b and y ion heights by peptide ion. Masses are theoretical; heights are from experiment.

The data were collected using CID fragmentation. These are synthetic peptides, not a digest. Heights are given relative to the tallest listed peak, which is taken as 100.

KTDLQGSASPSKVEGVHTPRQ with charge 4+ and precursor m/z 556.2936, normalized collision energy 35
667.862=100 <y12++>
445.577=52 <y12+++>
698.691=48 <y20+++>
818.924=45 <y16++>
711.378=41 <y13++>
501.278=39 <y4>
400.230=31 <y3>
714.870=29 <b14++>
608.315=27 <b18+++>
692.699=25 <b20+++>
746.897=24 <y14++>
792.915=22 <b16++>
801.410=21 <b8>
536.767=19 <b11++>
638.337=19 <y5>
319.672=18 <y5++>
619.336=17 <y11++>
511.773=17 <y9++>
888.442=17 <b9>
397.717=16 <y7++>
528.946=15 <b16+++>
730.373=15 <b7>
588.971=14 <y17+++>
626.666=14 <y18+++>
527.278=12 <y15+++>
498.267=11 <y14+++>
794.427=11 <y7>
546.285=11 <y16+++>
790.413=10 <y15++>
743.381=10 <b15++>
737.405=10 <y6>
444.725=10 <b9++>
458.261=9 <b4>
650.349=9 <b13++>
575.820=9 <y10++>
493.251=9 <b10++>
882.953=8 <y17++>
643.341=7 <b6>
401.209=7 <b8++>
413.226=7 <y11+++>
462.238=7 <y8++>
586.320=7 <b5>
345.177=6 <b3>
433.902=6 <b13+++>
640.666=5 <b19+++>
384.216=4 <y10+++>
923.469=4 <y8>
303.178=3 <y2>
476.916=3 <b14+++>
369.206=3 <y6++>
230.150=2 <b2>
341.517=2 <y9+++>
1022.538=2 <y9>
939.495=2 <y18++>
213.450=2 <y5+++>
861.444=2 <b17++>
495.923=2 <b15+++>
322.174=2 <b6++>
293.663=2 <b5++>
1072.527=2 <b11>
246.473=1 <y6+++>
251.143=1 <y4++>
308.495=1 <y8+++>
173.092=1 <b3++>
985.495=1 <b10>
997.008=1 <y19++>
960.495=1 <b19++>
1200.622=1 <b12>
1237.665=1 <y11>
1038.545=1 <b20++>
1150.633=1 <y10>
1428.733=1 <b14>
1047.532=1 <y20++>
1334.718=1 <y12>
1485.754=1 <b15>
1299.690=1 <b13>

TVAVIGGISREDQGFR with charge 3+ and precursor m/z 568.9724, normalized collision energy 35
752.897=100 <y14++>
667.844=23 <y12++>
611.302=19 <y11++>
717.378=10 <y13++>
201.123=6 <b2>
371.229=4 <b4>
582.791=3 <y10++>
484.313=3 <b5>
272.160=3 <b3>
454.223=2 <y7++>
542.311=2 <b11++>
541.334=2 <b6>
497.739=1 <y8++>
554.281=1 <y9++>
507.267=1 <y4>
751.337=1 <y6>
599.825=1 <b12++>
622.294=1 <y5>
798.472=1 <b9>
663.854=1 <b13++>
477.790=1 <b10++>
802.431=1 <y15++>
711.440=1 <b8>
379.209=1 <y3>
765.899=1 <b15++>
254.137=1 <y4++>
598.356=1 <b7>
692.365=1 <b14++>
376.172=1 <y6++>
322.187=1 <y2>
175.119=1 <y1>
311.651=1 <y5++>
954.573=1 <b10>
1083.616=1 <b11>
1198.643=1 <b12>
907.438=1 <y7>
1334.681=1 <y12>
190.108=1 <y3++>

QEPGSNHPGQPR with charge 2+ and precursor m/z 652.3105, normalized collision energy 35
523.760=100 <y10++>
554.305=37 <y5>
1046.513=21 <y10>
272.172=12 <y2>
613.258=11 <b6>
588.281=9 <y11++>
904.391=8 <b9>
750.317=8 <b7>
475.234=7 <y9++>
805.406=6 <y7>
1032.449=4 <b10>
258.108=4 <b2>
403.207=3 <y7++>
457.252=3 <y4>
847.369=2 <b8>
355.161=2 <b3>
949.460=2 <y9>

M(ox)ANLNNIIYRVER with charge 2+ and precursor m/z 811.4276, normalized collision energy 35
1447.736=100 <b12>
702.391=43 <y11++>
645.370=39 <y10++>
403.230=38 <y3>
737.910=32 <y12++>
722.394=30 <y5>
724.372=27 <b12++>
531.806=26 <y8++>
559.331=24 <y4>
787.377=23 <b7>
446.207=21 <b4>
588.828=19 <y9++>
1219.625=18 <b10>
835.478=17 <y6>
610.316=17 <b10++>
304.162=16 <y2>
333.123=16 <b3>
948.562=14 <y7>
560.250=14 <b5>
1062.605=14 <y8>
900.461=14 <b8>
674.293=14 <b6>
1063.524=13 <b9>
1318.694=13 <b11>
1176.648=9 <y9>
474.785=9 <y7++>
418.243=6 <y6++>
1403.775=6 <y11>
1289.732=5 <y10>

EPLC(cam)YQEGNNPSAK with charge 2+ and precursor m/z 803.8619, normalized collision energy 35
687.342=100 <y7>
816.385=79 <y8>
402.235=78 <y4>
944.443=72 <y9>
1107.506=70 <y10>
554.257=67 <y10++>
634.272=49 <y11++>
516.278=28 <y5>
690.814=27 <y12++>
1267.537=14 <y11>
630.321=12 <y6>
739.341=8 <y13++>
920.382=6 <b7>
305.182=6 <y3>
663.281=5 <b5>
1205.489=5 <b10>
1091.446=4 <b9>
791.339=3 <b6>
500.217=3 <b4>
1380.621=2 <y12>
340.187=2 <b3>
977.403=1 <b8>
1460.611=1 <b13>
1389.574=1 <b12>
472.725=1 <y9++>